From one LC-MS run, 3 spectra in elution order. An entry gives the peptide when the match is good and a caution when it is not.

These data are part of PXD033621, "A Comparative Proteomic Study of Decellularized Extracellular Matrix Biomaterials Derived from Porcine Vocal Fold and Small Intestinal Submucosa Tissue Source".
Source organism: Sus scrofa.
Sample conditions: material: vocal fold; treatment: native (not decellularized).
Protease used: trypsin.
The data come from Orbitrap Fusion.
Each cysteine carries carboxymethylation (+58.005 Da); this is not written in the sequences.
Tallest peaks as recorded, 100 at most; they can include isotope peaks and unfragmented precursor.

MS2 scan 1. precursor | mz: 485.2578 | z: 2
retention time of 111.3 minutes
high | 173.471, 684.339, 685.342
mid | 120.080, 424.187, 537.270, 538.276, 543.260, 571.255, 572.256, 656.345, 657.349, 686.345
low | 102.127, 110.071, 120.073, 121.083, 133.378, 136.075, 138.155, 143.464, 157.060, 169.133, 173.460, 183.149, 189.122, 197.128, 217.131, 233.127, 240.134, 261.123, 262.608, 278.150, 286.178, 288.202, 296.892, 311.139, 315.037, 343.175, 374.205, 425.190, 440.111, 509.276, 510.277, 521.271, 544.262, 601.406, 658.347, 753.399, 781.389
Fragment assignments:
* 189.122 = y2 +VA
* 286.178 = y3 +P
* 374.205 = b3 +LPY
* 537.270 = b4 +Y
* 684.339 = b5 +F
* 781.389 = b6 +P
* 183.149 = a2
* 509.276 = a4
* 656.345 = a5
* 753.399 = a6
* 424.187 = internal-PYY
* 571.255 = internal-PYYF
* 120.080 = imm. F
* 136.075 = imm. Y
* 121.083 = imm. F isotope
* 425.190 = internal-PYY isotope
* 510.277 = a4 isotope
* 538.276 = b4 isotope
* 572.256 = internal-PYYF isotope
* 657.349 = a5 isotope
* 658.347 = a5 2nd isotope
* 685.342 = b5 isotope
* 686.345 = b5 2nd isotope
Candidate peptides: {"LPYYFPVA": "95%"}

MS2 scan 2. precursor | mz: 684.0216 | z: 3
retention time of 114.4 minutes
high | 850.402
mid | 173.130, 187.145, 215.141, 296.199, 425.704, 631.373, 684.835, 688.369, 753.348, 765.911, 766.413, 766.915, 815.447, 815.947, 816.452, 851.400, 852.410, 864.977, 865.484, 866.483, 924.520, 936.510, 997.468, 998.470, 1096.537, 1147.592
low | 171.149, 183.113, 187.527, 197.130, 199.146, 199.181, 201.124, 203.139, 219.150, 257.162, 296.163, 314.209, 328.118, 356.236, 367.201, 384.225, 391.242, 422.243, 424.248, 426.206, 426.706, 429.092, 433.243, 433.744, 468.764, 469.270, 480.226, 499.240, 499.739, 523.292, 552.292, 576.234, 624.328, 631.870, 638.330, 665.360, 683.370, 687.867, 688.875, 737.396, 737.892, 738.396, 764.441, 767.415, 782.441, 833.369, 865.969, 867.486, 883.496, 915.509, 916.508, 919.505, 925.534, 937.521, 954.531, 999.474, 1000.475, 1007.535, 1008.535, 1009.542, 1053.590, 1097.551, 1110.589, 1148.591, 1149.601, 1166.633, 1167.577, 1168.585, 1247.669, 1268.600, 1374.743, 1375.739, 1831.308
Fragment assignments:
* 422.243 = y3 +FQK
* 523.292 = y4 +T
* 753.348 = y6 +DD
* 850.402 = y7 +P
* 425.704 = y7 2+
* 997.468 = y8 +F
* 499.240 = y8 2+
* 1096.537 = y9 +V
* 1167.577 = y10 +A
* 782.441 = b8
* 883.496 = b9 +T
* 954.531 = b10 +A
* 257.162 = y2-H2O
* 833.369 = y7-NH3
* 296.163 = b3-H2O
* 367.201 = b4-H2O
* 665.360 = b7-H2O
* 764.441 = b8-H2O
* 865.484 = b9-H2O
* 173.130 = internal-VT-CO
* 183.113 = internal-VT-H2O
* 201.124 = internal-VT
* 296.199 = internal-LVT-H2O
* 314.209 = internal-LVT
* 328.118 = internal-PDD
* 384.225 = internal-ALAQ
* 576.234 = internal-PDDTF
* 426.206 = y7 2+ isotope
* 426.706 = y7 2+ 2nd isotope
* 499.739 = y8 2+ isotope
* 851.400 = y7 isotope
* 852.410 = y7 2nd isotope
* 866.483 = b9-H2O isotope
* 867.486 = b9-H2O 2nd isotope
* 998.470 = y8 isotope
* 999.474 = y8 2nd isotope
* 1000.475 = y8 3rd isotope
* 1168.585 = y10 isotope
Candidate peptides: {"EALAQGLVTAVFPDDTFQK": "90%"}

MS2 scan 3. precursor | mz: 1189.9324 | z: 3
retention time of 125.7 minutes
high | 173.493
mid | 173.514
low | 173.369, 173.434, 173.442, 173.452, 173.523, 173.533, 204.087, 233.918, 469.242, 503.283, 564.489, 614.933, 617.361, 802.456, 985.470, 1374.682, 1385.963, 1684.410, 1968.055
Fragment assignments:
* 503.283 = y5
* 802.456 = y7 +WL
* 1374.682 = y13
* 985.470 = b10
Candidate peptides: {"EGSLQVGNEAPVTGSSPLGATQLDTDGALWLGGLEK": "60%"}